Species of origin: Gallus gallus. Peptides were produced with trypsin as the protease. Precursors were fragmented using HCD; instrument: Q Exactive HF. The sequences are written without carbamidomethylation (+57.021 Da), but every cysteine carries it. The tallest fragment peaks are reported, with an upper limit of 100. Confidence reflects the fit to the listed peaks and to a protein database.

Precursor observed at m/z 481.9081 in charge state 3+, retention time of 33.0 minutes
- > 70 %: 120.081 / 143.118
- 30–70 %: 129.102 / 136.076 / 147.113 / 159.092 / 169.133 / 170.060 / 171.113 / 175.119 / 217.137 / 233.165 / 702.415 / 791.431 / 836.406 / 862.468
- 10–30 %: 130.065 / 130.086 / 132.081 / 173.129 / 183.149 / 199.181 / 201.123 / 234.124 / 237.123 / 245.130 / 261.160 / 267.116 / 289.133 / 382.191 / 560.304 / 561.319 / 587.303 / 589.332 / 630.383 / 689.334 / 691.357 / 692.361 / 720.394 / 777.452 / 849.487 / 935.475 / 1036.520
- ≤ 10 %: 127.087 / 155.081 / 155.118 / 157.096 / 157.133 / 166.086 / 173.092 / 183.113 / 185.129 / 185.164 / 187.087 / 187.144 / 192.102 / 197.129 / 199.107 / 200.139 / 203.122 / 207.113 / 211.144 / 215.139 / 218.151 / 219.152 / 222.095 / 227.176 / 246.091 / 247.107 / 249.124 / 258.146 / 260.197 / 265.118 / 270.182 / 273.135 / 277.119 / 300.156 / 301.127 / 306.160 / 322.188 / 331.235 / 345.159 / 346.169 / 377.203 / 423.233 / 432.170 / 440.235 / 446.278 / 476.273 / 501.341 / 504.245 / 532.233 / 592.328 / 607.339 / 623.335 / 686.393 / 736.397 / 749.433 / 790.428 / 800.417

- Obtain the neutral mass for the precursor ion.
  From (m/z − 1.00728) × 3 we get 1442.702 Da.

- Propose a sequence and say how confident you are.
  1) IMYTVFEHTFR | 99%

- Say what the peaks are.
  120.08 F immonium
136.08 Y immonium
175.12 y1+
217.14 a2+
245.13 b2+
322.19 y2+
423.23 y3+
689.33 y5+
836.41 y6+
935.48 y7+
1036.52 y8+

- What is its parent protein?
  Glycine--tRNA ligase (A0A8V1AAU9), residues 578 to 588 (not unique: other genes encoding it, 1).